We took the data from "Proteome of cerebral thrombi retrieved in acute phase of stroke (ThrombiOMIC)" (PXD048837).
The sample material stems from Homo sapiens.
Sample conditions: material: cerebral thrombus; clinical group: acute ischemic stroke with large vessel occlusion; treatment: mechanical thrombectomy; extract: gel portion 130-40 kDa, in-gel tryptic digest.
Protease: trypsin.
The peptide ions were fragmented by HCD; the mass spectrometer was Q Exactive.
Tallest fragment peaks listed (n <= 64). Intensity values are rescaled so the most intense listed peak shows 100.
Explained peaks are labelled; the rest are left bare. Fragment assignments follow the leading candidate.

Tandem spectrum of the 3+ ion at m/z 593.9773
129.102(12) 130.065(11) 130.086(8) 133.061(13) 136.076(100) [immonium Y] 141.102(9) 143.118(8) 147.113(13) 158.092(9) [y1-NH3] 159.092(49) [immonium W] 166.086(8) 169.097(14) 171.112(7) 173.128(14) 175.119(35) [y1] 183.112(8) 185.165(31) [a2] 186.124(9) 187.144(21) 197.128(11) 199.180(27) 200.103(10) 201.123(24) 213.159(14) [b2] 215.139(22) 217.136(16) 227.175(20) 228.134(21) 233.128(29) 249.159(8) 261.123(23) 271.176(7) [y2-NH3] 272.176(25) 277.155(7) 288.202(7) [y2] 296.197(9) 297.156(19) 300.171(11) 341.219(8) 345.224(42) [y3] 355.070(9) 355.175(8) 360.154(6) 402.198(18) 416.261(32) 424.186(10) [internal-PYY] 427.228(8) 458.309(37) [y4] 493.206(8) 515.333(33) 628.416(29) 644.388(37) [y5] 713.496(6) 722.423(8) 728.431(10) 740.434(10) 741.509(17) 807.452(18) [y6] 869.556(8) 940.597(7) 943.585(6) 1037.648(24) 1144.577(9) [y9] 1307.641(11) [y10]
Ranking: {"VLPYYSSYYWIGIR": "99%"}
Chemical formula: C89H122N18O21
Calculated monoisotopic mass: 1778.9032 Da
Bond coverage: 9 of 13
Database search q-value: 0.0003
Protein: P-selectin (SELP, P16109)
Taxon: Homo sapiens
Measured neutral mass: 1778.910 Da
Stretches of unproven order: V1-L2, P3-Y4, S6-Y8